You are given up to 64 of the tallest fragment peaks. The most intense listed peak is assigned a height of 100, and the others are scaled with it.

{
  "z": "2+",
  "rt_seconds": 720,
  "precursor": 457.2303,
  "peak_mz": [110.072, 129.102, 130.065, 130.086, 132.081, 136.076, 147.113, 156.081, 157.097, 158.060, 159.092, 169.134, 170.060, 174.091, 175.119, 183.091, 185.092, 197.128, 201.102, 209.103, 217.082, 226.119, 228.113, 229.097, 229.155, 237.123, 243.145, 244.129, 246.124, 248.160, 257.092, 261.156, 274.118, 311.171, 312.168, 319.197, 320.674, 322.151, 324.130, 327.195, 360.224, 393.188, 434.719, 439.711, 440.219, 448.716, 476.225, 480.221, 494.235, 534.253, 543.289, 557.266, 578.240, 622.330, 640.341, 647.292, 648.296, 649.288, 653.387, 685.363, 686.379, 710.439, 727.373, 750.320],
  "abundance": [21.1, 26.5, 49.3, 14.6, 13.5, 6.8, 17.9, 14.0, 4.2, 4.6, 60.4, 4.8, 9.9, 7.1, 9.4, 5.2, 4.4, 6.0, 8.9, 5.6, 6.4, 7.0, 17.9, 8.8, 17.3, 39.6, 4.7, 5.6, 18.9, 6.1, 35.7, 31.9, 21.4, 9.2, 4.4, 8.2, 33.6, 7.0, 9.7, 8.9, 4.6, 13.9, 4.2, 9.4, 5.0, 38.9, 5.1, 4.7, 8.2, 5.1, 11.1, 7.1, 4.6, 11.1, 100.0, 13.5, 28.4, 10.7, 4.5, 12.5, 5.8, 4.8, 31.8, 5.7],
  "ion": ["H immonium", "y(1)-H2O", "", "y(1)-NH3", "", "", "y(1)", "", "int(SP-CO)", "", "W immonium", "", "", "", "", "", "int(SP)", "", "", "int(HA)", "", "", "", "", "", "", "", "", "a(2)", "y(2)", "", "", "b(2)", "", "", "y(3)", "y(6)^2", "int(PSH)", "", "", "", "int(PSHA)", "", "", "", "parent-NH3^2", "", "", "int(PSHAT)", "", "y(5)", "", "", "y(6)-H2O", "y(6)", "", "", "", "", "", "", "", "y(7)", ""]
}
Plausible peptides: {"WSPSHATK": "99%"}
Mass error: +0.7 ppm; Matched intensity: 49%; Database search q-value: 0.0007; Protein match: Calnexin (A0A0F7SL61); Position in protein: 48-55; Taxon: Phaffia rhodozyma; Residues whose order the peaks leave open: S4-H5

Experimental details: Sample origin: Phaffia rhodozyma. The protein sample was treated with trypsin for digestion. Precursors were fragmented using HCD; instrument: Q Exactive HF-X.